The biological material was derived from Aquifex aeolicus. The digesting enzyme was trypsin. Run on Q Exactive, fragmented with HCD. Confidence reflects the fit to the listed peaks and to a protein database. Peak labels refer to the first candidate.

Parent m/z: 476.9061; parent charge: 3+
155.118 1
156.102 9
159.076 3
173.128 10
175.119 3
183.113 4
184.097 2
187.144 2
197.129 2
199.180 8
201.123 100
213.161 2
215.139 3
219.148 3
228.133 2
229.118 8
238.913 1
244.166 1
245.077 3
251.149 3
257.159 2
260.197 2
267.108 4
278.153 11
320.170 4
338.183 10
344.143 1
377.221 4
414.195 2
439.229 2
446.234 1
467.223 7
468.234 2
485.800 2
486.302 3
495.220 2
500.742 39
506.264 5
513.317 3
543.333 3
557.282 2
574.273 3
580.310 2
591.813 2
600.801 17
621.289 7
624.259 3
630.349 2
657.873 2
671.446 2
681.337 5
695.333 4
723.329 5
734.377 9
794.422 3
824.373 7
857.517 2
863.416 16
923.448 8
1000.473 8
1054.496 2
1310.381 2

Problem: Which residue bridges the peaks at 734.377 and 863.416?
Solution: They sit 129.039 apart, and that matches glutamate (E) (residue mass 129.043).

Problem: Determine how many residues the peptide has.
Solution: Residue count: 12.

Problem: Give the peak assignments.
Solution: a2 (201.123), b2 (229.118), int. DE (245.077), int. LH (251.149), int. HE (267.108), y2 (278.153), int. SLH-18 (320.170), int. SLH (338.183), int. DEV (344.143), y3 (377.221), int. SLHE (467.223), int. HEID (495.220), y8(2+) (500.742), y4 (506.264), y9(2+) (557.282), y10(2+) (600.801), y5 (621.289), b6 (695.333), y6 (734.377), y7 (863.416), b8 (923.448), y8 (1000.473)

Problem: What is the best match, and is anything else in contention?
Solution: DISLHEIDEVMK
Certainty: 0.99

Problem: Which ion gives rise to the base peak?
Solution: The peak at m/z 201.123 is a2: the first 2 residues (DI), charge 1+, minus CO.

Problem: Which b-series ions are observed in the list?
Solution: b2, b6 and b8.

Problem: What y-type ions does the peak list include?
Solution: y2, y3, y4, y5, y6, y7, y8, y9 and y10.

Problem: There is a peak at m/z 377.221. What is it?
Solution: The peak at m/z 377.221 is the ion y3, which here means the last 3 residues (VMK), charge 1+.